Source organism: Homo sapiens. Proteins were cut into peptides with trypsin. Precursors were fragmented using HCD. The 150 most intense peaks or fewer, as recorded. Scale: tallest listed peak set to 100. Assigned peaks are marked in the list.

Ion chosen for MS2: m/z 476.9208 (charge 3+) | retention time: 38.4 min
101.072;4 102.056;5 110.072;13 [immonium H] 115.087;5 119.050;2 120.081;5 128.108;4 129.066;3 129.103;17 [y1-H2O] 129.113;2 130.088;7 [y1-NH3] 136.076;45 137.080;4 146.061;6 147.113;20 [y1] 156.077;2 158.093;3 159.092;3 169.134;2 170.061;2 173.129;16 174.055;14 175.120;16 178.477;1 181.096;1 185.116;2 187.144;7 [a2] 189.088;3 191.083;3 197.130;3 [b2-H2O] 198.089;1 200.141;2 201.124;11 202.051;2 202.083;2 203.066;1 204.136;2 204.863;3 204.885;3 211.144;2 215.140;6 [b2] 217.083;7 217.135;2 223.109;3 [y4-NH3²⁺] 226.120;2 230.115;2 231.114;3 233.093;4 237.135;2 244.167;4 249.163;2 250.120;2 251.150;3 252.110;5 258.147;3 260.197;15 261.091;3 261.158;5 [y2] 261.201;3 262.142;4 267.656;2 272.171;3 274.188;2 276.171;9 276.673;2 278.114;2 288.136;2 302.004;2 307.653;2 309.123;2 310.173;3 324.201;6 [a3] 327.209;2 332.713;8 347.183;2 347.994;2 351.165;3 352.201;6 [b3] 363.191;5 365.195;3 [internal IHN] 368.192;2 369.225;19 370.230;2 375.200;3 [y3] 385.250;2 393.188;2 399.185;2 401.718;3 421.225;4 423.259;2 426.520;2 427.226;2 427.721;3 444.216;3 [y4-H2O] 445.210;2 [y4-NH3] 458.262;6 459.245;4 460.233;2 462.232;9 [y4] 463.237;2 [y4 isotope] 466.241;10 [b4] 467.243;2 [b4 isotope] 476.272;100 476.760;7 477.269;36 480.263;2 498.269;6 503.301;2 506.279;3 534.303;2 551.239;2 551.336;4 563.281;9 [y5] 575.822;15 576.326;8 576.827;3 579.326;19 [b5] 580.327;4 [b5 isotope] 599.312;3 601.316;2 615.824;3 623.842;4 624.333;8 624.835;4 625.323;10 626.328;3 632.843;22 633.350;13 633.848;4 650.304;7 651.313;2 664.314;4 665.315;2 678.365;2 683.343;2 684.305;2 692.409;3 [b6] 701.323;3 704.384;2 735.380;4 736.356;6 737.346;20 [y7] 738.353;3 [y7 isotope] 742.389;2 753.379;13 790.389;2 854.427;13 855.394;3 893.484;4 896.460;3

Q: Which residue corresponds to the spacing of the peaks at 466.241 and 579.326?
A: The step is 113.085; leucine or isoleucine (L/I) has residue mass 113.084 and matches it.

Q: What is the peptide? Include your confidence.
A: TIHNLLSSTSNNK (firm)

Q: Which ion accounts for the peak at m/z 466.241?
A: At m/z 466.241: b4, corresponding to the first 4 residues (TIHN), charge 1+.

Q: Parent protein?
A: Xin actin-binding repeat-containing protein 2 (XIRP2, A4UGR9), residues 1541 to 1553.

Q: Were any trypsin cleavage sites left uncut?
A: No site was missed.